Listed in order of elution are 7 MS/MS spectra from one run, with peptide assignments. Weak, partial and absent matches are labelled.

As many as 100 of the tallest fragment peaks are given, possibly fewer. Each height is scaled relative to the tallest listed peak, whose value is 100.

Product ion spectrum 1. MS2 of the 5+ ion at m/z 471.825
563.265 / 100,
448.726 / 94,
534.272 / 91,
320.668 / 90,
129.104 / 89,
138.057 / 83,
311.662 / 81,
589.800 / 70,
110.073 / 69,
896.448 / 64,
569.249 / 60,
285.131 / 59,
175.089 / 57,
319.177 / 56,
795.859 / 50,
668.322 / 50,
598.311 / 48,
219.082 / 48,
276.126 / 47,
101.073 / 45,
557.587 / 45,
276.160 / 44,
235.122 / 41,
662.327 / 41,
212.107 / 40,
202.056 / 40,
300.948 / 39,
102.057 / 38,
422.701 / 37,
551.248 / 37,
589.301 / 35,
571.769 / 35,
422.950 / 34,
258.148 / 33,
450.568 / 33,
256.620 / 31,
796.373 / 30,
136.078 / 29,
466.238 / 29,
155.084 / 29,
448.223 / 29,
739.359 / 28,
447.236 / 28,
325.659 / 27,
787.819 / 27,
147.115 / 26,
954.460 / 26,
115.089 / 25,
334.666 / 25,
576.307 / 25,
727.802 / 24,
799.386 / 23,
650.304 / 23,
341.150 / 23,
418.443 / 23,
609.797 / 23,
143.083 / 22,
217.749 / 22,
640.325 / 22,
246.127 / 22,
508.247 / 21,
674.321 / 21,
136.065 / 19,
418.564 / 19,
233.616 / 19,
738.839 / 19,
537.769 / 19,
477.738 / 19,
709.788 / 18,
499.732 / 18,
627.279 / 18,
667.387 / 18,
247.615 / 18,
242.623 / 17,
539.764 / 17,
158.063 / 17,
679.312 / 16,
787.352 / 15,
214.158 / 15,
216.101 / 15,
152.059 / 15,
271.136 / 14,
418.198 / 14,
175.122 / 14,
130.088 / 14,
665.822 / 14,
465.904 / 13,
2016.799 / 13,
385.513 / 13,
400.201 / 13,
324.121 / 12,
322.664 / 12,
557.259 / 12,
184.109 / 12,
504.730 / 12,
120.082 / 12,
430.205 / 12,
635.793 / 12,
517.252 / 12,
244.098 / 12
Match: W[Oxidation]ATHGVPNEENAHPHQSQSGR - moderate / WATH[Oxidation]GVPNEENAHPHQSQSGR - very low
The peaks do not settle the modification site.
Fragment ions, assuming the first:
| m/z | ion |
|---|---|
| 563.27 | y(15)^3 |
| 448.73 | y(8)^2 |
| 534.27 | y(5) |
| 110.07 | imm. H |
| 896.45 | y(8) |
| 569.25 | b(5) |
| 285.13 | b(5)^2 |
| 175.09 | a(1) |
| 319.18 | y(3) |
| 795.86 | y(14)^2 |
| 668.32 | b(6) |
| 276.13 | b(5)-18^2 |
| 101.07 | imm. Q |
| 662.33 | y(6) |
| 102.06 | imm. E |
| 551.25 | b(5)-18 |
| 256.62 | b(4)^2 |
| 447.24 | y(4) |
| 325.66 | b(6)-18^2 |
| 334.67 | b(6)^2 |
| 799.39 | y(7) |
| 650.30 | b(6)-18 |
| 341.15 | int(PNE) |
| 609.80 | y(11)^2 |
| 640.33 | a(6) |
| 246.13 | a(2) |
| 508.25 | y(9)-18^2 |
| 674.32 | y(12)^2 |
| 738.84 | y(13)^2 |
| 247.62 | b(4)-18^2 |
| 787.35 | y(14)-17^2 |
| 175.12 | y(1) |
| 400.20 | y(7)^2 |
| 322.66 | y(6)-18^2 |
| 504.73 | b(9)^2 |
| 430.21 | y(4)-17 |
| 517.25 | y(9)^2 |

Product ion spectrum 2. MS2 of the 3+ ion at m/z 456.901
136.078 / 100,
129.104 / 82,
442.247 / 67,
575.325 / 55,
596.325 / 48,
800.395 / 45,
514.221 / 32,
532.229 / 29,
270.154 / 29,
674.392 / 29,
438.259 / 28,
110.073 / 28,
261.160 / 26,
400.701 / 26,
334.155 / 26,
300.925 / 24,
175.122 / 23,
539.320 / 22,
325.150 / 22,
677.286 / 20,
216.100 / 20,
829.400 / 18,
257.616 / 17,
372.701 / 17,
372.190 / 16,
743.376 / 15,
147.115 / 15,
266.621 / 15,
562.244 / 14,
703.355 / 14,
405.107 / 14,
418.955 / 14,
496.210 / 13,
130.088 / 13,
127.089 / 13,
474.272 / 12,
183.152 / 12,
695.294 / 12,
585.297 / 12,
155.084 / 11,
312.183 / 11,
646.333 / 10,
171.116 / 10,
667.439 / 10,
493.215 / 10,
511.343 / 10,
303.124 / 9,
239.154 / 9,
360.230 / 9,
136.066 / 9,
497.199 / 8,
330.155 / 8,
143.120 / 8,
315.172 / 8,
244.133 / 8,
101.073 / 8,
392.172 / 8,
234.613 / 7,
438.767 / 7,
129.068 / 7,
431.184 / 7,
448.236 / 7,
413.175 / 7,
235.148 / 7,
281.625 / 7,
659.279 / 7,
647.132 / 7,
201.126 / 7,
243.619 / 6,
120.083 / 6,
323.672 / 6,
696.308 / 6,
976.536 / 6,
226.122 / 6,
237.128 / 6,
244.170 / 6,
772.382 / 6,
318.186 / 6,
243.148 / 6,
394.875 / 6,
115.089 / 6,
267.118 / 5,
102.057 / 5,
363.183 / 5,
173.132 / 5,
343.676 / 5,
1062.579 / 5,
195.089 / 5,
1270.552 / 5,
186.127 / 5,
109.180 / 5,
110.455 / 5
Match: [Formyl]-HHQTYVTNVNK - high
Share of listed intensity explained: 40%; Stretches of unproven order: H1-H2
Fragment ions:
| m/z | ion |
|---|---|
| 136.08 | imm. Y |
| 129.10 | y(1)-18 |
| 575.33 | y(5) |
| 514.22 | b(4)-18 |
| 532.23 | b(4) |
| 674.39 | y(6) |
| 110.07 | imm. H |
| 261.16 | y(2) |
| 677.29 | b(5)-18 |
| 216.10 | b(3)^2 |
| 257.62 | b(4)-18^2 |
| 147.12 | y(1) |
| 266.62 | b(4)^2 |
| 130.09 | y(1)-17 |
| 474.27 | y(4) |
| 695.29 | b(5) |
| 303.12 | b(2) |
| 360.23 | y(3) |
| 315.17 | int(VTN) |
| 244.13 | y(2)-17 |
| 101.07 | imm. Q |
| 431.18 | b(3) |
| 413.18 | b(3)-18 |
| 243.15 | y(2)-18 |

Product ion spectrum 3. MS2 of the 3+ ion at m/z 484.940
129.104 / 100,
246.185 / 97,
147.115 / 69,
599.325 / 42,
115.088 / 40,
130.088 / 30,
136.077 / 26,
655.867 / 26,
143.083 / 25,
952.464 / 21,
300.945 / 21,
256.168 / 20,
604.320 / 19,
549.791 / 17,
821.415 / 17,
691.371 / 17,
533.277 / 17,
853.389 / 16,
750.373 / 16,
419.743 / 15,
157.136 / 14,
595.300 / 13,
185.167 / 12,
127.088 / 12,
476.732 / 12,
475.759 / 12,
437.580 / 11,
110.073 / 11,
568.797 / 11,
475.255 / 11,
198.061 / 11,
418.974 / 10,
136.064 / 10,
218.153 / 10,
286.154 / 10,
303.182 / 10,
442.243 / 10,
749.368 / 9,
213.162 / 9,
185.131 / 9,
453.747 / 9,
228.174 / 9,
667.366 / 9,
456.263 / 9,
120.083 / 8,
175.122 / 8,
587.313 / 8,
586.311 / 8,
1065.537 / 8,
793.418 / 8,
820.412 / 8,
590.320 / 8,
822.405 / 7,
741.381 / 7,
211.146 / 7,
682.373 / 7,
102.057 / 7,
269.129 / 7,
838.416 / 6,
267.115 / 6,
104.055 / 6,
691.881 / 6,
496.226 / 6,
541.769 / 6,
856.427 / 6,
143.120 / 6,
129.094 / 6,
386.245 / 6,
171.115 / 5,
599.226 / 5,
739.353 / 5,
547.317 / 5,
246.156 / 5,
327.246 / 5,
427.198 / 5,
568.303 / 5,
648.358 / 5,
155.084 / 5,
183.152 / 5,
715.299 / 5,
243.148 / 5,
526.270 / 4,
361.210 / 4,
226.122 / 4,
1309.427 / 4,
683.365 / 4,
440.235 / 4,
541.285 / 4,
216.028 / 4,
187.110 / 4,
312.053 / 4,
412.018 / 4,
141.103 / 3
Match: AAIVNKDH[Carbamidomethyl]SVDVK - moderate / AAIVNKD[Carbamidomethyl]HSVDVK - very low
The peaks do not settle the modification site.
Fragment ions, assuming the first:
| m/z | ion |
|---|---|
| 129.10 | y(1)-18 |
| 246.19 | y(2) |
| 147.12 | y(1) |
| 599.33 | y(10)^2 |
| 115.09 | a(2) |
| 130.09 | y(1)-17 |
| 655.87 | y(11)^2 |
| 143.08 | b(2) |
| 256.17 | b(3) |
| 604.32 | b(11)^2 |
| 549.79 | y(9)^2 |
| 691.37 | y(12)^2 |
| 595.30 | b(11)-18^2 |
| 437.58 | y(11)^3 |
| 110.07 | imm. H |
| 453.75 | b(8)^2 |
| 228.17 | a(3) |
| 590.32 | y(10)-18^2 |
| 682.37 | y(12)-18^2 |
| 838.42 | y(7)-18 |
| 856.43 | y(7) |
| 547.32 | y(5) |
| 361.21 | y(3) |
| 541.29 | y(9)-17^2 |

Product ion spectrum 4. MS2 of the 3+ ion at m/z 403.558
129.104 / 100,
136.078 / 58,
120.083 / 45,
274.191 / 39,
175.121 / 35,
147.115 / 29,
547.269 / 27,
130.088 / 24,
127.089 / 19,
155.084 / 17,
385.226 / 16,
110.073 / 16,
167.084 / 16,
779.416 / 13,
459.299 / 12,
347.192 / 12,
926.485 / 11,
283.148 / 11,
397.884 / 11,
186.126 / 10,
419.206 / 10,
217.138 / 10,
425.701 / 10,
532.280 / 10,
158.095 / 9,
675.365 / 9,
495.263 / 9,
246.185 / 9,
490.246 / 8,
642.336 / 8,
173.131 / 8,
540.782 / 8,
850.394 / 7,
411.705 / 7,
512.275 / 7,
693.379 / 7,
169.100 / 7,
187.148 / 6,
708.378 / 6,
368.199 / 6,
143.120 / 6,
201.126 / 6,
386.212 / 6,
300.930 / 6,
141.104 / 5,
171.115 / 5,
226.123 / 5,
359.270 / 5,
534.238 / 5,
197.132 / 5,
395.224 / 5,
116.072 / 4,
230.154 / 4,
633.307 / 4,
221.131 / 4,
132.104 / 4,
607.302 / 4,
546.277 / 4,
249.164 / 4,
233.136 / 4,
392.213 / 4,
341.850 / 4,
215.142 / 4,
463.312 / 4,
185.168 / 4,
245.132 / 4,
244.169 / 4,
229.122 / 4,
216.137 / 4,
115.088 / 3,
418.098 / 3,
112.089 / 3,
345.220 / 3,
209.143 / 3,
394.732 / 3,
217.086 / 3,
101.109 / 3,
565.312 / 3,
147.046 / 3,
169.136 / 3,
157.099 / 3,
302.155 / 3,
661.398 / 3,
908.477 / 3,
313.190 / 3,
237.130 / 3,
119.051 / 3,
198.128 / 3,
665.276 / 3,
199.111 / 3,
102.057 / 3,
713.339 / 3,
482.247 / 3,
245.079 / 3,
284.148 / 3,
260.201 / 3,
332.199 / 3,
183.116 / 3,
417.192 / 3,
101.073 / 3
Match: KGPFAD[Dehydrated]DHLVK - low / KGPFADD[Dehydrated]HLVK - low
The peaks do not settle the modification site.
Fragment ions, assuming the first:
| m/z | ion |
|---|---|
| 129.10 | y(1)-18 |
| 120.08 | imm. F |
| 147.12 | y(1) |
| 130.09 | y(1)-17 |
| 110.07 | imm. H |
| 779.42 | y(7) |
| 926.49 | y(8) |
| 397.88 | precursor-17^3 |
| 186.13 | b(2) |
| 425.70 | b(8)^2 |
| 246.19 | y(2) |
| 540.78 | y(10)^2 |
| 850.39 | b(8) |
| 512.28 | y(9)^2 |
| 169.10 | b(2)-17 |
| 708.38 | y(6) |
| 359.27 | y(3) |
| 341.85 | y(9)^3 |
| 101.11 | a(1) |
| 302.16 | int(GPF) |
| 908.48 | y(8)-18 |
| 665.28 | int(PFAD[Dehydrated]DH) |
| 713.34 | b(7) |
| 482.25 | b(9)^2 |
| 417.19 | b(8)-17^2 |

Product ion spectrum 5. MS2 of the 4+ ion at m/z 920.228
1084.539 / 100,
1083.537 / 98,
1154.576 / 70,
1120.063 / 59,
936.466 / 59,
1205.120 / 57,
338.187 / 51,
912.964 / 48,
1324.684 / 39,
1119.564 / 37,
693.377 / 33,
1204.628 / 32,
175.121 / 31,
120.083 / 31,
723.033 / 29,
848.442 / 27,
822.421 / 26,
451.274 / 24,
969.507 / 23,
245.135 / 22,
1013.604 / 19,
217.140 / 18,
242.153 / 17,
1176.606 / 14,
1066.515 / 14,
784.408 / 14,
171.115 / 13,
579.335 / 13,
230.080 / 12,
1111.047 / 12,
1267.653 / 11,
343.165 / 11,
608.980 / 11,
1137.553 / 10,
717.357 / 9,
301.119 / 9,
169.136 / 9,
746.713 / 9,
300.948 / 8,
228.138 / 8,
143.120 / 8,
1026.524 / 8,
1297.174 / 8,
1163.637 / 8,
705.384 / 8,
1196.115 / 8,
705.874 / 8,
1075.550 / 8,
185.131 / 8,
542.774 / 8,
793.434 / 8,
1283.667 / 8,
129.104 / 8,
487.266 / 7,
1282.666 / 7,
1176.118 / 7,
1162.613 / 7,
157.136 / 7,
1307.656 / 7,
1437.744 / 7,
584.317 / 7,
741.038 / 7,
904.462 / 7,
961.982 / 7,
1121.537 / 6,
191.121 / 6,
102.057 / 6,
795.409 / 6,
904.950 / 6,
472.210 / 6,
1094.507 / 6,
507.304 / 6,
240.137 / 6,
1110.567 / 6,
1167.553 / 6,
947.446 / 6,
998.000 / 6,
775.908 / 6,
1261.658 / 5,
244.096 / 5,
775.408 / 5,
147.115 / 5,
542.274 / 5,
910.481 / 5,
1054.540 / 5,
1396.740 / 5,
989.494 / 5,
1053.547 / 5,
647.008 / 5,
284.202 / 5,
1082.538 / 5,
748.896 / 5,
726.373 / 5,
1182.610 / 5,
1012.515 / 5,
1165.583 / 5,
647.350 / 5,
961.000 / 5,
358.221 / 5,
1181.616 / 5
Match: LMIEKPFGHNLESAQELNDALGLAFNENQIYR at M+3 - low / LMIEKPFGHNLESAQELN[Deamidated]DALGLAFNENQIYR at M+2 - low
Deamidation and a 13C precursor both add about 1 Da.
Fragment ions, assuming the first:
| m/z | ion |
|---|---|
| 1084.54 | y(8) isotope |
| 1083.54 | y(8) |
| 1154.58 | y(9) |
| 1120.06 | b(20)^2 isotope |
| 936.47 | y(7) |
| 1205.12 | b(22)^2 isotope |
| 338.19 | y(2) |
| 912.96 | b(16)^2 |
| 1324.68 | y(11) |
| 1119.56 | b(20)^2 |
| 693.38 | y(5) |
| 1204.63 | b(22)^2 |
| 175.12 | y(1) |
| 120.08 | imm. F |
| 723.03 | b(19)^3 |
| 848.44 | b(15)^2 |
| 822.42 | y(6) |
| 451.27 | y(3) |
| 969.51 | b(17)^2 |
| 245.14 | b(2) |
| 217.14 | a(2) |
| 242.15 | int(QI) |
| 1066.52 | y(8)-17 |
| 784.41 | b(14)^2 |
| 171.12 | int(LG) |
| 579.34 | y(4) |
| 230.08 | int(ND) |
| 1111.05 | b(20)-17^2 |
| 1267.65 | y(10) |
| 343.17 | int(LND) |
| 608.98 | b(16)^3 |
| 1137.55 | y(9)-17 |
| 301.12 | int(NDA) |
| 746.71 | b(20)^3 |
| 228.14 | int(NL) |
| 143.12 | int(LG-28) |
| 1026.52 | b(18)^2 |
| 1075.55 | b(29)^3 |
| 185.13 | int(AL) |
| 542.77 | y(8)^2 isotope |
| 487.27 | b(4) |
| 157.14 | int(AL-28) |
| 1307.66 | y(11)-17 |
| 584.32 | b(10)^2 |
| 102.06 | imm. E |
| 472.21 | int(ELND) |
| 1110.57 | b(20)-18^2 |
| 775.91 | b(14)-18^2 isotope |
| 244.10 | int(NE) |
| 775.41 | b(14)-18^2 |
| 542.27 | y(8)^2 |
| 1054.54 | y(18)^2 |
| 284.20 | int(LGL) |
| 748.90 | b(13)^2 |
| 961.00 | b(17)-17^2 |
| 358.22 | b(3) |

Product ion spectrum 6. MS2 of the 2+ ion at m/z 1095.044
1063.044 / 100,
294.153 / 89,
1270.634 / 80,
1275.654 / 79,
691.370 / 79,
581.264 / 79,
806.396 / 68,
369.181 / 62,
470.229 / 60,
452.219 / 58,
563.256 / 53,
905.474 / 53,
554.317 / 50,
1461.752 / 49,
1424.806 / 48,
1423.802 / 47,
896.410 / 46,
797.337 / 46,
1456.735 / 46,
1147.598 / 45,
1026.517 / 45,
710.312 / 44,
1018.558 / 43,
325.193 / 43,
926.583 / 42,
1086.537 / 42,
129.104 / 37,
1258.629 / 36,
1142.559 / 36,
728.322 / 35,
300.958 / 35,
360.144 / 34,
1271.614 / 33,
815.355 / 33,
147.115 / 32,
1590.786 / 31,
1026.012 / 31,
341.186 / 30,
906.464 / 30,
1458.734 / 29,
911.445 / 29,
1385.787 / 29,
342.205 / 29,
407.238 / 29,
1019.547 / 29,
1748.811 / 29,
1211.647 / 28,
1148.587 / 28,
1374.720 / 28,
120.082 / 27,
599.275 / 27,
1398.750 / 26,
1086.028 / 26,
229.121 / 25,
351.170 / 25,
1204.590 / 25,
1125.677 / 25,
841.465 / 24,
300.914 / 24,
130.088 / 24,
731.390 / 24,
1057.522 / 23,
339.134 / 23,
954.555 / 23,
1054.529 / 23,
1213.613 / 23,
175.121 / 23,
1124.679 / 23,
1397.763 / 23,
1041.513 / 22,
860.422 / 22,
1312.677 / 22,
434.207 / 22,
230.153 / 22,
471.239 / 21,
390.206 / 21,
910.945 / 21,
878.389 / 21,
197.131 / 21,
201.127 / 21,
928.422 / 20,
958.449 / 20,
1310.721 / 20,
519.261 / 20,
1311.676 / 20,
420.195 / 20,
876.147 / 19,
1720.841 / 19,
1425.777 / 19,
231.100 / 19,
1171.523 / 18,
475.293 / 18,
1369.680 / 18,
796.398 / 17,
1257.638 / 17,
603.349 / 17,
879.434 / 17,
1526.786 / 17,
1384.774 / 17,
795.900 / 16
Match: N[Ammonia-loss]GTLTEESVQEIVDHFIM[Oxidation]K - moderate
Fragment ions:
| m/z | ion |
|---|---|
| 1063.04 | precursor-64^2 |
| 294.15 | y(2) |
| 1275.65 | y(10) |
| 691.37 | y(5) |
| 581.26 | b(6)-18 |
| 806.40 | y(6) |
| 369.18 | b(4) |
| 470.23 | b(5) |
| 452.22 | b(5)-18 |
| 905.47 | y(7) |
| 554.32 | y(4) |
| 1461.75 | y(12) |
| 896.41 | b(9)-18 |
| 797.34 | b(8)-18 |
| 1147.60 | y(9) |
| 710.31 | b(7)-18 |
| 1018.56 | y(8) |
| 1086.54 | precursor-17^2 |
| 129.10 | y(1)-18 |
| 1258.63 | y(10)-17 |
| 728.32 | b(7) |
| 360.14 | int(TEE) |
| 815.36 | b(8) |
| 147.12 | y(1) |
| 1590.79 | y(13) |
| 341.19 | a(4) |
| 911.45 | y(15)^2 isotope |
| 342.21 | int(EIV) |
| 407.24 | y(3) |
| 1374.72 | y(11) |
| 120.08 | imm. F |
| 599.28 | b(6) |
| 1086.03 | precursor-18^2 |
| 351.17 | b(4)-18 |
| 841.47 | y(7)-64 |
| 130.09 | y(1)-17 |
| 731.39 | y(12)^2 |
| 954.56 | y(8)-64 |
| 1397.76 | y(12)-64 |
| 860.42 | y(14)^2 |
| 230.15 | y(2)-64 |
| 390.21 | y(3)-17 |
| 910.95 | y(15)^2 |
| 1310.72 | y(11)-64 |
| 1171.52 | b(11) |
| 796.40 | y(13)^2 isotope |
| 1257.64 | y(10)-18 |
| 795.90 | y(13)^2 |

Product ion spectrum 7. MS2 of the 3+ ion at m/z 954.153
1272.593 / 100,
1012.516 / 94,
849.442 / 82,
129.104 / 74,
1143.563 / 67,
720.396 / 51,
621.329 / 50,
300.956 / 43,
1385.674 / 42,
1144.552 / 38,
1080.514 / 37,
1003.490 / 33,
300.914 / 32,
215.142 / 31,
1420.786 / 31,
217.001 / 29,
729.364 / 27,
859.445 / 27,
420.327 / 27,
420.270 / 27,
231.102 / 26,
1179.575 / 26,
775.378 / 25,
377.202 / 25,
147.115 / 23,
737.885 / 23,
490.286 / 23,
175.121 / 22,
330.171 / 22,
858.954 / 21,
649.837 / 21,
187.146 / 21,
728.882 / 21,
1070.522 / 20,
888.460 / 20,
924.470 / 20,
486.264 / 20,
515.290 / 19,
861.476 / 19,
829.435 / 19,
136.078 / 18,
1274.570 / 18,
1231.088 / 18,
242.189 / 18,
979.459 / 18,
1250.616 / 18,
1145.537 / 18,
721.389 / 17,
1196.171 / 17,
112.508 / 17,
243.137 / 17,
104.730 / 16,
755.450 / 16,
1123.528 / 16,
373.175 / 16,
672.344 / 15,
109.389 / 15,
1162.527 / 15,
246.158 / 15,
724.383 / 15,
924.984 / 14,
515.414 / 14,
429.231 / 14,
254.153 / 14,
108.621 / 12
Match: ASLKDMELDKETLLEMYEVMLMAR at M+1 - very high
Share of listed intensity explained: 46%; Stretches of unproven order: A1-D5, M6-E7, K10-L13
Fragment ions:
| m/z | ion |
|---|---|
| 1272.59 | y(10) |
| 1012.52 | y(8) |
| 849.44 | y(7) |
| 720.40 | y(6) |
| 621.33 | y(5) |
| 1385.67 | y(11) |
| 1003.49 | b(9) |
| 729.36 | b(13)-17^2 |
| 775.38 | b(7) |
| 377.20 | y(3) |
| 737.89 | b(13)^2 |
| 490.29 | y(4) |
| 175.12 | y(1) |
| 858.95 | b(15)^2 |
| 728.88 | b(13)-18^2 |
| 1070.52 | b(18)^2 |
| 888.46 | b(8) |
| 924.47 | b(16)^2 |
| 486.26 | int(ELDK) |
| 515.29 | b(5) |
| 136.08 | imm. Y |
| 373.18 | int(DKE) |
| 672.34 | b(12)-18^2 |
| 246.16 | y(2) |
| 254.15 | b(3)-18 |

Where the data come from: For digestion, trypsin was used. The measurements used Q Exactive HF-X as the mass spectrometer and HCD for fragmentation.